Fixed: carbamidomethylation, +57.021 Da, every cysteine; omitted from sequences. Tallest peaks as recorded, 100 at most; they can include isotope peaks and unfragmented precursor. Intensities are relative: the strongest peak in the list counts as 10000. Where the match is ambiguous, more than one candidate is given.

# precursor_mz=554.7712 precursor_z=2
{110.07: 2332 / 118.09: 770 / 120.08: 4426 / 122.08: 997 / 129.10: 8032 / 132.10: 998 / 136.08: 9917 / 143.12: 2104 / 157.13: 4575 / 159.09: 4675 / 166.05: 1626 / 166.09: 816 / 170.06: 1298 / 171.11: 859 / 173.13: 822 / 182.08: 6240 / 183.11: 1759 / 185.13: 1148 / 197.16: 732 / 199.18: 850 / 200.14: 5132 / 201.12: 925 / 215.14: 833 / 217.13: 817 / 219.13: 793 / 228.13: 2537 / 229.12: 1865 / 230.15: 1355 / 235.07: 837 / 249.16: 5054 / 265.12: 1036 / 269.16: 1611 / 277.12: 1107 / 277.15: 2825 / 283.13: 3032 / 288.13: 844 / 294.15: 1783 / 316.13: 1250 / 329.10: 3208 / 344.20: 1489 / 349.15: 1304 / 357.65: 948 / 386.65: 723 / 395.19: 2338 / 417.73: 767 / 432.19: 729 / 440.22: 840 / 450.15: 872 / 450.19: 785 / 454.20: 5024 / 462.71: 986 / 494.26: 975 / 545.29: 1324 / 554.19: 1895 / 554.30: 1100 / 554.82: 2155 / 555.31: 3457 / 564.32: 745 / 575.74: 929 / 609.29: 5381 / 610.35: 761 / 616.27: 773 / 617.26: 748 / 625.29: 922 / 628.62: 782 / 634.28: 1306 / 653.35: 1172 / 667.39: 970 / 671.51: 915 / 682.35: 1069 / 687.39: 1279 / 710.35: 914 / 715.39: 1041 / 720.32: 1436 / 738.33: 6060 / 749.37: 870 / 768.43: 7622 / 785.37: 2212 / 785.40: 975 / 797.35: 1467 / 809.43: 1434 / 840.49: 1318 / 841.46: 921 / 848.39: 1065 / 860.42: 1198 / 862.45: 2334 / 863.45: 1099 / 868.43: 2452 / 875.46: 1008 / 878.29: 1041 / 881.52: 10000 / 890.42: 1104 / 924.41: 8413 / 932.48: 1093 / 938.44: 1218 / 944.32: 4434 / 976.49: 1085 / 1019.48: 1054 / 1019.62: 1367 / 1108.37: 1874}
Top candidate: ALWEDVTKM[+15.9949] (confidence 99%)
Modifications: oxidation on M9
Chemical formula: C49H77N11O16S
Precursor error: +0.7 ppm
Explained intensity: 24%
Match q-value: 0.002
Measured neutral mass: 1107.528 Da
Assigned peaks: 924.41 (y7+), 738.33 (y6+), 609.29 (y5+), 454.20 (y7-NH3++), 159.09 (imm W), 157.13 (a2+), 395.19 (y3+), 294.15 (y2+), 166.05 (y1+), 720.32 (y6-H2O+), 230.15 (y2-CH4SO+), 545.29 (y5-CH4SO+), 860.42 (y7-CH4SO+), 185.13 (b2+), 1019.48 (y8-H2O+), 462.71 (y7++), 494.26 (y4+)

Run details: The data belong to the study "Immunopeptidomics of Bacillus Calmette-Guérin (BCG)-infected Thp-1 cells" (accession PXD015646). Recorded for this sample: organism: Homo sapiens infected with Mycobacterium bovis BCG; strain: THP-1; material: macrophage-like cells (PMA-differentiated); treatment: infection with BCG-GFP; extract: HLA class I-bound peptides (W6/32 immunoprecipitation); fraction: pooled odd HPLC fractions. Note that the peptides were measured with no protease digestion. The mass spectrometer was Orbitrap Fusion Lumos.